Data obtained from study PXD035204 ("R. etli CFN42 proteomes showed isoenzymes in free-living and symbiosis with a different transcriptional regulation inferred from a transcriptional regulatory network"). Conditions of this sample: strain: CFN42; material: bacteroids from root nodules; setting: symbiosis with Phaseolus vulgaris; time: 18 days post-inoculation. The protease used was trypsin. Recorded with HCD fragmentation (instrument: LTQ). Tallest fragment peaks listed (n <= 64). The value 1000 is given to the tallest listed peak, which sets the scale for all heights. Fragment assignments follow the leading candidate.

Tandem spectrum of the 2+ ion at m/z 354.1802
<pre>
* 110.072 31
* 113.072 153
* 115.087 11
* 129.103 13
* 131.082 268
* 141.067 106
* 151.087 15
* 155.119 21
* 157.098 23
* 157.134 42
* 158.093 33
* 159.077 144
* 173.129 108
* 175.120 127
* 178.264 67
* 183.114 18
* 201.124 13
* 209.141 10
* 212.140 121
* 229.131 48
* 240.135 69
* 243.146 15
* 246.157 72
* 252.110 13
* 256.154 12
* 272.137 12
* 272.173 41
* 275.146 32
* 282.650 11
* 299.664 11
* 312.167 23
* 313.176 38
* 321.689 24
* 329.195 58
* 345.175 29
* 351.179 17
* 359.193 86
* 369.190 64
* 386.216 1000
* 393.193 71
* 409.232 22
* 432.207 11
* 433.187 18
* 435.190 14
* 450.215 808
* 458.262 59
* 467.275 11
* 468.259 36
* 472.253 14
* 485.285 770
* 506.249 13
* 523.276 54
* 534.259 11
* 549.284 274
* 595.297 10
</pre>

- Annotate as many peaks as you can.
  [(129.103, "internal VG-CO"), (131.082, "a2"), (141.067, "b2-H2O"), (157.098, "internal VG"), (158.093, "y1-NH3"), (159.077, "b2"), (173.129, "internal TV-CO"), (175.120, "y1"), (183.114, "internal TV-H2O"), (201.124, "internal TV"), (229.131, "y2-NH3"), (240.135, "b3-H2O"), (243.146, "y5-CH4SO(2+)"), (246.157, "y2"), (275.146, "y5(2+)"), (329.195, "y3-CH4SO"), (345.175, "prec-H2O(2+)"), (386.216, "y4-CH4SO"), (393.193, "y3"), (432.207, "y4-H2O"), (433.187, "y4-NH3"), (450.215, "y4"), (485.285, "y5-CH4SO"), (549.284, "y5")]

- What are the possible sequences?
  GTVGM(+15.99)AR, 99%

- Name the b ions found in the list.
  b2.

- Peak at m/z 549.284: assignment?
  At m/z 549.284: y5, corresponding to the last 5 residues (VGMAR), charge 1+.